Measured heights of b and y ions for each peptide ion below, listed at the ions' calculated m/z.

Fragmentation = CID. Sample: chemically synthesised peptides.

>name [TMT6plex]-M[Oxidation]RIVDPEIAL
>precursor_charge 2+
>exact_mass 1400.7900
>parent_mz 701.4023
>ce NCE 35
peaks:
316.223 | 30 y3
430.747 | 730 b5++
542.318 | 680 y5
543.794 | 340 b7++
600.336 | 290 b8++
635.855 | 370 b9++
646.391 | 10 b3
657.345 | 20 y6
745.459 | 40 b4
860.486 | 1000 b5
1086.582 | 40 b7
1199.666 | 30 b8

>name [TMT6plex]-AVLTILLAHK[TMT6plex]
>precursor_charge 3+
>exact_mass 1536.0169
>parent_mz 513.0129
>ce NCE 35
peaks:
292.690 | 260 y3++
301.207 | 20 b1
349.232 | 230 y4++
376.276 | 1000 y1
400.276 | 200 b2
405.774 | 130 y5++
462.316 | 30 y6++
581.381 | 170 b9++
584.372 | 730 y3
614.407 | 170 b4
618.916 | 10 y9++
697.456 | 220 y4
727.492 | 720 b5
810.540 | 40 y5
840.576 | 610 b6
953.660 | 140 b7
1024.697 | 230 b8

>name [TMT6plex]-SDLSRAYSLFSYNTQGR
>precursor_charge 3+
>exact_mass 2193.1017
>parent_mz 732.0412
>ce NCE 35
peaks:
317.202 | 30 b1
360.199 | 30 y3
394.727 | 100 b5++
430.245 | 20 b6++
432.229 | 340 b2
461.247 | 40 y4
511.777 | 40 b7++
545.313 | 70 b3
555.293 | 80 b8++
575.290 | 90 y5
611.835 | 110 b9++
632.345 | 60 b4
668.320 | 20 y11++
685.369 | 250 b10++
703.839 | 30 y12++
738.353 | 60 y6
781.889 | 20 y13++
788.446 | 10 b5
810.417 | 150 b12++
825.385 | 320 y7
859.484 | 30 b6
867.438 | 330 b13++
881.947 | 1000 y15++
917.962 | 110 b14++
939.461 | 90 y16++
972.453 | 280 y8
981.992 | 120 b15++
1010.502 | 220 b16++
1022.547 | 30 b7
1085.537 | 70 y9
1109.579 | 10 b8
1172.569 | 90 y10
1222.663 | 20 b9
1335.633 | 40 y11
1369.731 | 10 b10
1406.670 | 70 y12

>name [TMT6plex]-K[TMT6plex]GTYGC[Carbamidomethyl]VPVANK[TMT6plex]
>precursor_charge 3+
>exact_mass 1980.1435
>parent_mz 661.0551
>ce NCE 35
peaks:
373.252 | 10 b3++
376.276 | 40 y1
379.242 | 130 y5++
428.776 | 10 y6++
454.784 | 30 b4++
483.295 | 30 b5++
490.319 | 100 y2
561.356 | 230 y3
563.310 | 440 b6++
612.844 | 1000 b7++
710.905 | 150 b9++
746.423 | 70 b10++
757.477 | 700 y5
803.445 | 40 b11++
856.545 | 30 y6
1073.598 | 10 y8
1125.613 | 20 b6
1224.681 | 90 b7

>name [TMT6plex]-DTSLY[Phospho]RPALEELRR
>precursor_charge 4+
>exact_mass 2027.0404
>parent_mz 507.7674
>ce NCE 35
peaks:
175.119 | 150 y1
222.656 | 800 y3++
272.496 | 20 y6+++
287.177 | 340 y4++
328.526 | 30 y8+++
331.220 | 20 y2
345.197 | 250 b1
351.698 | 60 y5++
408.240 | 50 y6++
444.304 | 70 y3
446.245 | 70 b2
461.570 | 20 y10+++
492.285 | 590 y8++
499.264 | 200 y11+++
523.250 | 220 b6++
528.275 | 60 y12+++
533.277 | 140 b3
561.957 | 680 y13+++
571.776 | 20 b7++
573.347 | 30 y4
607.294 | 180 b8++
618.650 | 130 b13+++
646.361 | 100 b4
663.836 | 230 b9++
691.851 | 50 y10++
702.389 | 10 y5
728.358 | 500 b10++
748.393 | 40 y11++
791.909 | 40 y12++
792.879 | 1000 b11++
842.433 | 20 y13++
849.421 | 20 b12++
889.391 | 20 b5